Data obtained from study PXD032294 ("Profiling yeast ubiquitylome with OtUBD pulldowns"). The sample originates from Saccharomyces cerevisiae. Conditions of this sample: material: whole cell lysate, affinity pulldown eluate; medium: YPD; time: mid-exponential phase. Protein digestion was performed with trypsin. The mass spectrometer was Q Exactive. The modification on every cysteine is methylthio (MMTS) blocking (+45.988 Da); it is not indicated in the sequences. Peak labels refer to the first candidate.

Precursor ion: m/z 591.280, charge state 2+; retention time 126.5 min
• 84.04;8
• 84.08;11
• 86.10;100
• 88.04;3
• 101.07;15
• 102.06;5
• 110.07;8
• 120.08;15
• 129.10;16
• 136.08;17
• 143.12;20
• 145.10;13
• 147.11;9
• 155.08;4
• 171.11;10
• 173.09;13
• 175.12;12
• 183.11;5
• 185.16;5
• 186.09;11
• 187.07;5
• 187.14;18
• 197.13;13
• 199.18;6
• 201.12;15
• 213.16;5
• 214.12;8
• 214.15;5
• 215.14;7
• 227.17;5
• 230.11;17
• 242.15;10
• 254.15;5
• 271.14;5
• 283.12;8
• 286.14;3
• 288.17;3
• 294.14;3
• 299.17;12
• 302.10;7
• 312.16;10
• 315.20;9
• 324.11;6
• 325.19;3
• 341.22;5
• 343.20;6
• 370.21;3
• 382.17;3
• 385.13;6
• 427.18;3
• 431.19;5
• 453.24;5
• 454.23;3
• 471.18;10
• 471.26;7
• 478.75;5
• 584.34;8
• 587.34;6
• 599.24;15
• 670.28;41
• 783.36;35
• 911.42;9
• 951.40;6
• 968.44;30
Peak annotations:
* 175.12 = y1+ +R
* 324.11 = y2+ +C
* 471.18 = y3+ +F
* 599.24 = y4+ +Q
* 670.28 = y5+ +A
* 783.36 = y6+ +L
* 911.42 = y7+ +Q
* 968.44 = y8+ +G
* 214.12 = b3+ +GGV
* 271.14 = b4+ +G
* 382.17 = b5-NH3+
* 186.09 = int GQ
* 214.15 = int QL-CO
* 242.15 = int QL
* 299.17 = int GQL
* 370.21 = int GQLA
* 84.04 = imm. Q-NH3
* 86.10 = imm. L/I
* 101.07 = imm. Q
* 120.08 = imm. F
Best hit: GGVGQLAQFCR [near certain]
Modifications: only the fixed ones
Formula: C49H80N16O14S2
Matched intensity: 50%
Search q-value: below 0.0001
Stretches of unproven order: G1-V3